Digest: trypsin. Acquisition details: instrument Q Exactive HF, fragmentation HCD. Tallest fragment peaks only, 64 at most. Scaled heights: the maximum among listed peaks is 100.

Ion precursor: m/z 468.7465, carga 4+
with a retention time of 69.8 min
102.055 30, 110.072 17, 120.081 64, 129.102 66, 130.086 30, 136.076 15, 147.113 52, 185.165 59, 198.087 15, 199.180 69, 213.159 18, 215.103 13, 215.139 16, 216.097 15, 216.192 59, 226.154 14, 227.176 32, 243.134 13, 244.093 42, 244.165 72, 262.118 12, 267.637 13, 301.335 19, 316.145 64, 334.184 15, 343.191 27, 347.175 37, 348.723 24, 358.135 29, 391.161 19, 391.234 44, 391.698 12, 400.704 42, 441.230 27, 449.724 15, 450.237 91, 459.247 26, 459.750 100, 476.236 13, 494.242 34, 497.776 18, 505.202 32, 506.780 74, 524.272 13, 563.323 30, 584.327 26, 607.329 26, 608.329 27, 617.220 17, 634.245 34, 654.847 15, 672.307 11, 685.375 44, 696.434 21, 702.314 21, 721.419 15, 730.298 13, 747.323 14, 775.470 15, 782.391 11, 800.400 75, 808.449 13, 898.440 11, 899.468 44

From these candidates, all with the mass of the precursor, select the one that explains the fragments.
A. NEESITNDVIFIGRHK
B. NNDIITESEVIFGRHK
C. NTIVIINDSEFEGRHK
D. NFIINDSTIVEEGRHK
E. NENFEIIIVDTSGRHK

(E)
b and y ions that find a matching peak: 2 for A, 1 for B, 2 for C, 2 for D and 15 for E.

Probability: 99%
Peak assignments: 102.055 (imm E), 110.072 (imm H), 120.081 (imm F), 129.102 (y1-H2O+), 130.086 (y1-NH3+), 147.113 (y1+), 185.165 (internal-IV-CO), 199.180 (internal-II-CO), 213.159 (internal-IV), 215.103 (internal-VD), 215.139 (internal-EI-CO), 216.097 (a2+), 227.176 (internal-II), 243.134 (internal-EI), 244.093 (b2+), 262.118 (internal-NF), 334.184 (y6-H2O++), 343.191 (y6++), 358.135 (b3+), 391.161 (internal-ENF), 391.698 (y7-H2O++), 400.704 (y7++), 441.230 (y8-H2O++), 450.237 (y8++), 497.776 (y9-H2O++), 505.202 (b4+), 506.780 (y9++), 563.323 (y10++), 584.327 (y5+), 617.220 (b5-NH3+), 634.245 (b5+), 685.375 (y6+), 730.298 (b6-NH3+), 747.323 (b6+), 782.391 (y7-H2O+), 800.400 (y7+), 899.468 (y8+)